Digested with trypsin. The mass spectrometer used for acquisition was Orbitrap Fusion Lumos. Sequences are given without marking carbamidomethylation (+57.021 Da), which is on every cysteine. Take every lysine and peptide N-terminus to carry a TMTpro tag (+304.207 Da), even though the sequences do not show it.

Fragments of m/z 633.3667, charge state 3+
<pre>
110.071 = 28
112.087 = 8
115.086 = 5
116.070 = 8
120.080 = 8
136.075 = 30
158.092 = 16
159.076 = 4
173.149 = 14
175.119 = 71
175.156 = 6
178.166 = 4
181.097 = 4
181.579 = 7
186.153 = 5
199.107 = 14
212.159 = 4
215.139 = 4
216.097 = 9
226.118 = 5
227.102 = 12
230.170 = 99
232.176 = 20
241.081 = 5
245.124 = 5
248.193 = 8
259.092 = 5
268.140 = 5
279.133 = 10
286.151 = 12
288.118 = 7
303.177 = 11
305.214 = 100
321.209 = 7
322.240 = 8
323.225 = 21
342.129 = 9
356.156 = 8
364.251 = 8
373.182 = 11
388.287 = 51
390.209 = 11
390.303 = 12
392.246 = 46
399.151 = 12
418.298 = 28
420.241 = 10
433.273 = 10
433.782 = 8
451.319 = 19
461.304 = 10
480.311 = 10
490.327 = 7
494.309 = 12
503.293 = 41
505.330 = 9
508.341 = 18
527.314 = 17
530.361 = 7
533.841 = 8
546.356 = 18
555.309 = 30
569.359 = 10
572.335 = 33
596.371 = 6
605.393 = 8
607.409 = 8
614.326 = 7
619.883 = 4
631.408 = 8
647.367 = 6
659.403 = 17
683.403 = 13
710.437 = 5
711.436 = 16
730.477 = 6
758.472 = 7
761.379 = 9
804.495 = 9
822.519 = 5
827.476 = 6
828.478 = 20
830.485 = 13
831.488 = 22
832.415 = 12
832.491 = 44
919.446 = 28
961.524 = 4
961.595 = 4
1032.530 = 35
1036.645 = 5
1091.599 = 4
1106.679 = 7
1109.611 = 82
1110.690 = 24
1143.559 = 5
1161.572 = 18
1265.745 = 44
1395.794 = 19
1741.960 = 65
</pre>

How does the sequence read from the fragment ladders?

Precursor m/z = 633.3667, charge = 3+, neutral mass = 1897.078 Da.

Reading the y ions from the C-terminus, with water plus a proton (19.018) as the start:
y1 175.119: +156.101 = R
y2 303.177: +128.058 = Q
y3 390.209: +87.032 = S
y4 503.293: +113.084 = L/I
y6 761.379: +258.086 = perhaps E + E
y7 832.415: +71.036 = A
y8 919.446: +87.031 = S
y9 1032.530: +113.084 = L/I
y10 1161.572: +129.042 = E
Subtract the last y ion from the whole peptide (MH+): 736.51 = K(+304.21) with the terminal +304.21

Together the steps give KELSA<258.086>LSQR, with each open stretch written as its mass. Leu and Ile weigh the same, so both are written L.

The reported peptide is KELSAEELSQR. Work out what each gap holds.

258.086: EE, 258.085 by calculation
Total: 1897.077 Da calculated, 1897.078 Da from the precursor.

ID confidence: high
Fragment annotation: 305.214 = cleaved tag, 175.119 = y1, 503.293 = y4, 1032.530 = y9, 919.446 = y8, 1395.794 = b7, 1161.572 = y10, 158.092 = y1-NH3, 286.151 = y2-NH3, 832.415 = y7, 390.209 = y3, 303.177 = y2, 373.182 = y3-NH3, 569.359 = b5 2+, 761.379 = y6, 533.841 = b4 2+, 112.087 = imm(R-NH3), 433.782 = b2 2+, 490.327 = b3 2+, 614.326 = y5-H2O, 288.118 = int. SAE, 1143.559 = y10-H2O